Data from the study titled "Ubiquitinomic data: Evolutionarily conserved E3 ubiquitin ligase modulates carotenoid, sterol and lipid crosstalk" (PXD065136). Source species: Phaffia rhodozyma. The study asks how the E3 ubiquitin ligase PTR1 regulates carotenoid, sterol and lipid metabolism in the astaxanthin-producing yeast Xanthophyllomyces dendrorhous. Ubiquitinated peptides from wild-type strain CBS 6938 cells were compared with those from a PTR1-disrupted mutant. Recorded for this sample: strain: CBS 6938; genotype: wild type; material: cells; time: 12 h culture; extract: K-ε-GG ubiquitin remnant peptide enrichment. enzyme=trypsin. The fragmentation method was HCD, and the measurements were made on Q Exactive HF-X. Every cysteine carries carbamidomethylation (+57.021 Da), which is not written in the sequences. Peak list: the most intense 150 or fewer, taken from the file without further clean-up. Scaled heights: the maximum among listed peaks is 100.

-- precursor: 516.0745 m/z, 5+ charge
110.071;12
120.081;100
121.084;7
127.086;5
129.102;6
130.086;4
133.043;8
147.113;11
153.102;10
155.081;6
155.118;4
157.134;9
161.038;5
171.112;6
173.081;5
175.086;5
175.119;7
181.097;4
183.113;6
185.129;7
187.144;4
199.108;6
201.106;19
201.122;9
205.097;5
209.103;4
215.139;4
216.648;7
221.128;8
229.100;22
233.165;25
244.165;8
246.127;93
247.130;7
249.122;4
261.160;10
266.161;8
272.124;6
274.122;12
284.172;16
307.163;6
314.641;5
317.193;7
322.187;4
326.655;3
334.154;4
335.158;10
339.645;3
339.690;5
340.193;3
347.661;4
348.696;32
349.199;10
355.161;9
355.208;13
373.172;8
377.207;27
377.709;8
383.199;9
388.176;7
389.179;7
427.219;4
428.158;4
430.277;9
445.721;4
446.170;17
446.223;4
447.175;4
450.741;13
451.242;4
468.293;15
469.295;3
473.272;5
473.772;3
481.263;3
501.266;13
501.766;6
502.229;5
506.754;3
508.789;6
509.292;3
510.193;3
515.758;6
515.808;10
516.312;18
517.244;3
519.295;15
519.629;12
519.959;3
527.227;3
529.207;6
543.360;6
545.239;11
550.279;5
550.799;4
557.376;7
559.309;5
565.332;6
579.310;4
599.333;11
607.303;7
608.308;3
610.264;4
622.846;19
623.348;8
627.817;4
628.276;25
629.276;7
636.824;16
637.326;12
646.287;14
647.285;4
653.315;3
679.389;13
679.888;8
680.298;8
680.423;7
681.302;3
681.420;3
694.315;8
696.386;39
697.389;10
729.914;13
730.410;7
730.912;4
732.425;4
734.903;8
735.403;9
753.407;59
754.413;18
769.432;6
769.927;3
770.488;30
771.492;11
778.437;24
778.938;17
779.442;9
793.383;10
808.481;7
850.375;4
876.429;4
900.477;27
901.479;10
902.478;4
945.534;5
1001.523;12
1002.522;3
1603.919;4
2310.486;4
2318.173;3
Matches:
* LAEEHNVPMPTIDLAHQHLIAAR (0.99)
Mods: none; Calculated mass: 2575.3329 Da; Bonds covered: 17 of 22; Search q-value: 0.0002; Taxon: Phaffia rhodozyma; Precursor neutral mass: 2575.336 Da; Order taken from the database: L1-A2, E3-N6
Explained peaks: imm H (110.071); a2 (157.134); y1 (175.119); b2 (185.129); y3 (317.193); b6²⁺ (347.661); y4 (430.277); b8²⁺ (445.721); y8²⁺ (473.272); y8²⁺ isotope (473.772); y9²⁺ (508.789); y9²⁺ isotope (509.292); y14³⁺ (519.295); y14³⁺ isotope (519.629); y14³⁺ 2nd isotope (519.959); y5 (543.360); y10²⁺ (565.332); y11²⁺ (622.846); y11²⁺ isotope (623.348); y12²⁺ (679.389); y12²⁺ isotope (679.888); y6 (680.423); y6 isotope (681.420); b6 (694.315); y13²⁺ (729.914); y13²⁺ isotope (730.410); y13²⁺ 2nd isotope (730.912); y14-H2O²⁺ (769.432); y14-H2O²⁺ isotope (769.927); y14²⁺ (778.437); y14²⁺ isotope (778.938); y14²⁺ 2nd isotope (779.442); b7 (793.383); y7 (808.481); b16-NH3²⁺ (876.429); y8 (945.534)
Probable co-eluting peptide: CIGDVTFGPMLAHK [z=3] - y1 (147.113); b2 (274.122); y2 (284.172); y3 (355.208); b4 (446.170); y4 (468.293); b5 (545.239); y5 (599.333); b6 (646.287); y6 (696.386); y7 (753.407); b8 (850.375); y8 (900.477); y9 (1001.523)